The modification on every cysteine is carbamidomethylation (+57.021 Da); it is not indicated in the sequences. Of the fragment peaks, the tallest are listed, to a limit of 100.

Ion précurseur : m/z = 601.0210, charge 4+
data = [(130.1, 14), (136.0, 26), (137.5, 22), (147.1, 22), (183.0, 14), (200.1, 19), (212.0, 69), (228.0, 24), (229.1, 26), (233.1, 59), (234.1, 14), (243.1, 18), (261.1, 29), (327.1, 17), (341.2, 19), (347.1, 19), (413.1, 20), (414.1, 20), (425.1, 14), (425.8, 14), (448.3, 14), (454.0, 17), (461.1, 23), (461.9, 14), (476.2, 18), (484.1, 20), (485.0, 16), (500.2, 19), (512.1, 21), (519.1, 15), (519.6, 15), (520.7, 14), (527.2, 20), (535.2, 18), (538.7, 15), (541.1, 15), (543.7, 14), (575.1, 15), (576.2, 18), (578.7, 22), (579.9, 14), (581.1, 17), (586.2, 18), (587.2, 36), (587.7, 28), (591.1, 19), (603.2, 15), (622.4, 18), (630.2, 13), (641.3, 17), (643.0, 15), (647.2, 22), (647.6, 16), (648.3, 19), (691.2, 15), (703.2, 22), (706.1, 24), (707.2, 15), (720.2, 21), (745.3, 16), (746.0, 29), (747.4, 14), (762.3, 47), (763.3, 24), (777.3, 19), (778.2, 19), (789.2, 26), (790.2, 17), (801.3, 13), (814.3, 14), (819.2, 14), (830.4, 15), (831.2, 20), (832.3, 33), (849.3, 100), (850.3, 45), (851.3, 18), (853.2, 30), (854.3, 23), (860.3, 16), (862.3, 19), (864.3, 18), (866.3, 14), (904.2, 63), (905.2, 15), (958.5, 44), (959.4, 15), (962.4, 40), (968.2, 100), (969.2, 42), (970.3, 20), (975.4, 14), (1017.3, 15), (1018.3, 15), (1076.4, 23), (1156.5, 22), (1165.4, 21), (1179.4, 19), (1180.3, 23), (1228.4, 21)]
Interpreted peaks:
147.1	y1
233.1	a2
243.1	b2-18
261.1	b2
500.2	y4-18
587.2	y10^2+
647.2	y5
720.2	b12^2+
745.3	y6-17
762.3	y6
763.3	y6 isotope
832.3	y7-17
849.3	y7
850.3	y7 isotope
962.4	y8
1076.4	y9
1228.4	b10
Call: FLDGM[Oxidation]RDDFDPNLSDEENKK (high, 99%)
Modifications: oxidation on M5
Elemental formula: C101H153N27O39S
Theoretical neutral mass: 2400.0540 Da
Mass error: +0.4 ppm
Matched intensity: 25%
Bond coverage: 8 of 19
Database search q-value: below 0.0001
Protein's organism: Trichodesmium erythraeum
Neutral mass: 2400.055 Da
Order taken from the database: F1-L2, D3-D10, E16-K19

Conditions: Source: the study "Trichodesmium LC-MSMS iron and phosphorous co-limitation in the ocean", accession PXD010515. The sample under study is from Trichodesmium erythraeum IMS101. Digested with trypsin. Analysis was carried out on Orbitrap Fusion. The fragment scans are low resolution (about ±0.5 m/z).